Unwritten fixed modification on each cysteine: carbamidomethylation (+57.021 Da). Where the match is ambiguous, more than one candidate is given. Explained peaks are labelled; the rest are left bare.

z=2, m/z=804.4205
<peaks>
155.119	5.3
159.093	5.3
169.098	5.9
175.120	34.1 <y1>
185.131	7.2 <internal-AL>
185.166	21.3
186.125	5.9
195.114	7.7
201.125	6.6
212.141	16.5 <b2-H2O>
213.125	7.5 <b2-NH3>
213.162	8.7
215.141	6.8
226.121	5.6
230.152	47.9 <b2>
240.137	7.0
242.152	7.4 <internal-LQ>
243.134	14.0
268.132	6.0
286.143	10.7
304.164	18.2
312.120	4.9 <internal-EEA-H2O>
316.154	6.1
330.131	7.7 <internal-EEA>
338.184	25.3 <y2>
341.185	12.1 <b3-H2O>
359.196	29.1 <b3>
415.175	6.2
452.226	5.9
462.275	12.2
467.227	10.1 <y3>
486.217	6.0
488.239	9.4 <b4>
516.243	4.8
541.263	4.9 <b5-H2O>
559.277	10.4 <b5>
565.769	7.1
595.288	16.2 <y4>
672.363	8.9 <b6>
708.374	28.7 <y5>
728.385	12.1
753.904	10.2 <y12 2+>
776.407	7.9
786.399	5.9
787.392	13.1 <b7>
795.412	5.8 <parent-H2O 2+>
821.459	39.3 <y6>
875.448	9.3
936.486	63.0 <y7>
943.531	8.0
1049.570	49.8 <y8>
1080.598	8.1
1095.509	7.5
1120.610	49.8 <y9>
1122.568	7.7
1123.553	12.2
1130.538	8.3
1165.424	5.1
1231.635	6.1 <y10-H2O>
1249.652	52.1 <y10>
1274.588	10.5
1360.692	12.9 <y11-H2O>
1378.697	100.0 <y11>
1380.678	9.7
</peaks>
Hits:
1. TKEEALDILQEYR: 0.99
PTMs: none | Formula: C70H114N18O25 | Backbone bonds with an ion: 12 of 12 | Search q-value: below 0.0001 | Protein's organism: Bombyx mori | Precursor neutral mass: 1606.826 Da | Order not fixed by the main ion series: none

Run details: Sampled organism(s): Bombyx mori. Sample conditions: material: whole animal; time: egg, freshly laid (white); stage: egg. The protease used was trypsin. The instrument in this experiment was Orbitrap Exploris 480; ions were fragmented by HCD.